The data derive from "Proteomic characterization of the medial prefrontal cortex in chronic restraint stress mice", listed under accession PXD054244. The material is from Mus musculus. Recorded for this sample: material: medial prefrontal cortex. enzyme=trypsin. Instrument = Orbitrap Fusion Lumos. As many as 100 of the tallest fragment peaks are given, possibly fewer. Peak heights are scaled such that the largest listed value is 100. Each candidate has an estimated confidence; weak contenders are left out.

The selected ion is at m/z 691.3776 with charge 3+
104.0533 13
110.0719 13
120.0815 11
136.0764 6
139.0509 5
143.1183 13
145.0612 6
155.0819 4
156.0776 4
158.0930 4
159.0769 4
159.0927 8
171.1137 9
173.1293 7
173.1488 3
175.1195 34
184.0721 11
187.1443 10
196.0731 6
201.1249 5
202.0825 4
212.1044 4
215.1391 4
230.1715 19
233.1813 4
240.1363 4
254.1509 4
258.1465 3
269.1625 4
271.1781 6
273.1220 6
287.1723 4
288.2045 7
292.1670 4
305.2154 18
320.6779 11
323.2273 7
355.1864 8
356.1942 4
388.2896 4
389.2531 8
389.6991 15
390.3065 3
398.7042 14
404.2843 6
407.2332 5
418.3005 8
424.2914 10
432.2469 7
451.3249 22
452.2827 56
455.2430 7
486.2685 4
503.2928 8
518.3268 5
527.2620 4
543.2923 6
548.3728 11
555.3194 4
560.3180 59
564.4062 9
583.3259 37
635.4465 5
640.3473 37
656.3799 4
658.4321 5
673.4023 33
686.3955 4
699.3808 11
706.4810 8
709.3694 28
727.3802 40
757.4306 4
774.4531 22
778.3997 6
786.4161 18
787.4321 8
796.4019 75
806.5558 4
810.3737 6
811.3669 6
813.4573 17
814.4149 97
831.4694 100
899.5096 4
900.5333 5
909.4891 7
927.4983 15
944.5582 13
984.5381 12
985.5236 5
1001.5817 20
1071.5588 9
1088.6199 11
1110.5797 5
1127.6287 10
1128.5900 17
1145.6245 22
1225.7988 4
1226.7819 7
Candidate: (+304.21)-FMGSSLGSGLGTLGNTIR (prob. 0.99)
Chemical formula: C83[13C]7H151N23[15N]2O28S | Precursor mass error: +2.6 ppm | Cleavages seen: 17 of 17
Fragment matches: 831.47 is y8, 814.41 is b5, 796.40 is b5-18, 560.32 is y5, 452.28 is b1, 727.38 is b4, 640.35 is b3, 583.33 is b2, 175.12 is y1, 673.40 is y6, 709.37 is b4-18, 774.45 is y7, 1145.62 is y12, 1001.58 is y10, 786.42 is a5, 305.22 is cleaved tag, 813.46 is y8-18, 927.50 is b6, 944.56 is y9, 143.12 is internal-LG-28, 104.05 is immonium M, 699.38 is a4, 1088.62 is y11, 120.08 is immonium F, 184.07 is internal-GSG-18, 424.29 is a1, 1127.63 is y12-18, 187.14 is internal-TL-28, 171.11 is internal-LG, 1071.56 is b8, 389.25 is y3, 503.29 is y4, 173.13 is internal-SL-28, 909.49 is b6-18, 288.20 is y2, 145.06 is internal-GS, 273.12 is internal-GNT, 543.29 is y5-17, 271.18 is y2-17, 201.12 is internal-SL, 407.23 is y8-18^2, 240.14 is internal-SLG-18, 159.08 is internal-GT, 158.09 is y1-17, 757.43 is y7-17, 215.14 is internal-TL, 486.27 is y4-17, 202.08 is internal-GSG, 656.38 is y6-17, 258.15 is internal-SLG